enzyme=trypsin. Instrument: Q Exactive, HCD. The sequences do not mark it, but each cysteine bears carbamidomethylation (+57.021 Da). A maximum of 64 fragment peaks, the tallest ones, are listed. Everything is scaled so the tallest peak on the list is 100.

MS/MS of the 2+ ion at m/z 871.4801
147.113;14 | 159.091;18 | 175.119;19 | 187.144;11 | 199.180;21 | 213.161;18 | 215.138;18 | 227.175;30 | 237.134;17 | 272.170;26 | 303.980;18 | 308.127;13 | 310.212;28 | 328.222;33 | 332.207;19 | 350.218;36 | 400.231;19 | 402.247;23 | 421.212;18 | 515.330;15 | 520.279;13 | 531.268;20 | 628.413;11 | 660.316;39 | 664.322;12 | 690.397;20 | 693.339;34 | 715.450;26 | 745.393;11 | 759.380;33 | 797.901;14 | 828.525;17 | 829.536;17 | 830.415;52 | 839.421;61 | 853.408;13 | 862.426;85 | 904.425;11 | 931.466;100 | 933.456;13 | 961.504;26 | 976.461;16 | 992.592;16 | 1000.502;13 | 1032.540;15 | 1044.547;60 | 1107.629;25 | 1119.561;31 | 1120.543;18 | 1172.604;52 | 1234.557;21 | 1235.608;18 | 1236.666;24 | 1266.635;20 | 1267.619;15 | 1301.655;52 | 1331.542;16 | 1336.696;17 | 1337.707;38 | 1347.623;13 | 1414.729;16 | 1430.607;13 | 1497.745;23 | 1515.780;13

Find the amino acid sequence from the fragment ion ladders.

Precursor: m/z 871.4801; charge: 2+; neutral mass: 1740.946 Da.

y-ion ladder, read starting at the C-terminus, from H2O plus a proton (19.018):
y1 175.119: +156.101 = R
y2 272.170: +97.051 = P
y(n) 400.231: +128.061 = a gap consistent with Q, or A + G
y(n) 531.268: +131.037 = M
y(n) 660.316: +129.048 = E
y(n) 759.380: +99.064 = V
y(n) 830.415: +71.035 = A
y(n) 931.466: +101.051 = T
y(n) 1044.547: +113.081 = L/I
y(n) 1172.604: +128.057 = Q
y(n) 1301.655: +129.051 = E
y(n) 1414.729: +113.074 = L/I
y(n) 1515.780: +101.051 = T
From the last y ion to the whole peptide (MH+): 226.17 = possibly L/I + L/I

Take a proton (1.007) as the start and read the b series from the N-terminus:
b2 227.175: +226.168 = possibly L/I + L/I
b3 328.222: +101.047 = T

That gives {226.168}TLEQLTAVEM{128.061}PR; these steps do not settle the rest. Each L may be isoleucine.

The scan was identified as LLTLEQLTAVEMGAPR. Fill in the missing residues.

The gap of 226.168 is LL, calculated 226.168.
The gap of 128.061 is GA, calculated 128.059.
Whole peptide: calculated 1740.944 Da, measured 1740.946.

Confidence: firm, 99%
Peak annotations: 175.119 y1 | 187.144 internal-LT-CO | 199.180 a2 | 215.138 internal-LT | 227.175 b2 | 272.170 y2 | 310.212 b3-H2O | 328.222 b3 | 400.231 y4 | 531.268 y5 | 660.316 y6 | 759.380 y7 | 830.415 y8 | 931.466 y9 | 1044.547 y10 | 1172.604 y11 | 1301.655 y12 | 1414.729 y13 | 1515.780 y14
Likely interfering peptide: M[Oxidation]PCTEDYLSLILNR [z=2] - 402.247 y3 | 515.330 y4 | 628.413 y5 | 828.525 y7